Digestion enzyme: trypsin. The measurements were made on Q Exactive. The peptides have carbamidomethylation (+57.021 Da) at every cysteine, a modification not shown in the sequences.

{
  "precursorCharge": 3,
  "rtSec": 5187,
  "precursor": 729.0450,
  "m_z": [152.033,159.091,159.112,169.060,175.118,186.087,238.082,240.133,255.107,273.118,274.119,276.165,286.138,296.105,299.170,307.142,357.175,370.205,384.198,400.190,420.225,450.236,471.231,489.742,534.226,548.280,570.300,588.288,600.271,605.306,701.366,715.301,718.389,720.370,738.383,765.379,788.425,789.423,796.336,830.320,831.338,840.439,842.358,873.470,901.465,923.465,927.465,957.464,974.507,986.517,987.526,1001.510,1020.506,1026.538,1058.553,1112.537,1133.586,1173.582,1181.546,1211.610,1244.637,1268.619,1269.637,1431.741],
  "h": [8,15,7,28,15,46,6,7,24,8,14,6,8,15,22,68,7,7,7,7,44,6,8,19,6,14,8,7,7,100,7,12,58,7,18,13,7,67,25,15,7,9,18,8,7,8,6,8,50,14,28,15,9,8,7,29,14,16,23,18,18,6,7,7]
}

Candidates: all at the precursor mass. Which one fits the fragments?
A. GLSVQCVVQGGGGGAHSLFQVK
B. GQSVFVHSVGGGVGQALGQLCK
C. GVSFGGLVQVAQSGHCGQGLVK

GQSVFVHSVGGGVGQALGQLCK (B).

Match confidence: 0.99
Matched peaks:
m/z 169.06: b2-NH3
m/z 186.09: b2
m/z 255.11: b3-H2O
m/z 273.12: b3
m/z 274.12: internal LC
m/z 299.17: internal LGQ
m/z 307.14: y2
m/z 370.21: internal GQAL
m/z 384.20: internal FVH
m/z 420.23: y3
m/z 471.23: internal FVHS
m/z 548.28: y4
m/z 605.31: y5
m/z 701.37: y6-NH3
m/z 718.39: y6
m/z 789.42: y7
m/z 923.47: b9-H2O
m/z 957.46: y9-NH3
m/z 974.51: y9
m/z 1112.54: b12
m/z 1211.61: b13
m/z 1244.64: y13
m/z 1268.62: b14